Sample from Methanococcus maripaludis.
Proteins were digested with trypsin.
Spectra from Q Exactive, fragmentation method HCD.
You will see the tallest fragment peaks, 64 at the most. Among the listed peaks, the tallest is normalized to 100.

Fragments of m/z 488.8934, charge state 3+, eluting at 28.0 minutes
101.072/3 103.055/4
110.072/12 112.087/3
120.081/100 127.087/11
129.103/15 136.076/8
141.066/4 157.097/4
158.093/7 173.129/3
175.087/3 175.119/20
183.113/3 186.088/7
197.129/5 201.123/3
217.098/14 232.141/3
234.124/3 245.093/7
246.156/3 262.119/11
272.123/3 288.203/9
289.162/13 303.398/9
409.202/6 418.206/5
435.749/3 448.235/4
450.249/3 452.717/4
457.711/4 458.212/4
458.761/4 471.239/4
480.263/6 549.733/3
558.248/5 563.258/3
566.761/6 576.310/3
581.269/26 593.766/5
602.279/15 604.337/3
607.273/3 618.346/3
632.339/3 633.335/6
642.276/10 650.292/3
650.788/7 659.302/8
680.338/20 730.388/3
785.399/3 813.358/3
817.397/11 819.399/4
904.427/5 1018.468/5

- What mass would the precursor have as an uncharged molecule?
  1463.658 Da, i.e. (m/z − 1.00728) × 3.

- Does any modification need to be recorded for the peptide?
  No, nothing to report.

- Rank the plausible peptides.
  - FNANNSHVYENR	99%

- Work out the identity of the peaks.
  Imm-H (110.072), Imm-R-17 (112.087), Imm-F (120.081), Imm-Y (136.076), y1-17 (158.093), y1 (175.119), internal NA (186.088), a2 (234.124), b2-17 (245.093), b2 (262.119), y2 (289.162), y6^2 (409.202), y3 (418.206), y7^2 (452.717), y9-17^2 (558.248), y4-18 (563.258), y9^2 (566.761), y4 (581.269), y10-17^2 (593.766), y10^2 (602.279), y11-18^2 (650.292), y11-17^2 (650.788), y11^2 (659.302), y5 (680.338), y6 (817.397), y7 (904.427), y8 (1018.468)